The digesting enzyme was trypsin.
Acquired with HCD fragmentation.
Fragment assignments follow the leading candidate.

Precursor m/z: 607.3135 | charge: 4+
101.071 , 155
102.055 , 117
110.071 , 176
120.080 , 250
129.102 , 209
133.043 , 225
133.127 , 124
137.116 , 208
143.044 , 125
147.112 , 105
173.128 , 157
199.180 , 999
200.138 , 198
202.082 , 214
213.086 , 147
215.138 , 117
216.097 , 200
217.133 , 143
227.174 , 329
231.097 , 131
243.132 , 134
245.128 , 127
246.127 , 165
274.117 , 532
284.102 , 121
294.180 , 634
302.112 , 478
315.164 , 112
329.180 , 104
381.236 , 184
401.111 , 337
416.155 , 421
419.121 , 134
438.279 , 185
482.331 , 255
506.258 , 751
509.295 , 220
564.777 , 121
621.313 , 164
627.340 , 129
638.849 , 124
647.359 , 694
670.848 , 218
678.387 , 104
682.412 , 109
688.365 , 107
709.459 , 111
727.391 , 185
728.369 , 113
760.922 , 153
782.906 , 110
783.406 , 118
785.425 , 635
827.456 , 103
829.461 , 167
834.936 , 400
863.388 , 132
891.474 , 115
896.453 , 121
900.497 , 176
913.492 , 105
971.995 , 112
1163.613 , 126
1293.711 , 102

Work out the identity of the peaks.
199.180 → a2+
506.258 → y4+
294.180 → y2+
834.936 → y15++
401.111 → internal-EEC(+57.02)-H2O
227.174 → b2+
120.080 → F immonium
133.043 → C(cam) immonium
670.848 → y12++
129.102 → y1-H2O+
727.391 → y13++
110.071 → H immonium
621.313 → y11++
101.071 → Q immonium
419.121 → internal-EEC(+57.02)
863.388 → y8+
564.777 → y10++
783.406 → y14-NH3++ isotope
102.055 → E immonium
891.474 → y16++
782.906 → y14-NH3++
147.112 → y1+
329.180 → internal-ISQ

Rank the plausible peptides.
LIEEC(+57.02)ISQIVLHKNGADPDFK
Assignment confidence: 99%
Other contenders: none found

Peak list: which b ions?
b2.

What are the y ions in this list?
y1, y2, y4, y8, y10, y11, y12, y13, y15 and y16.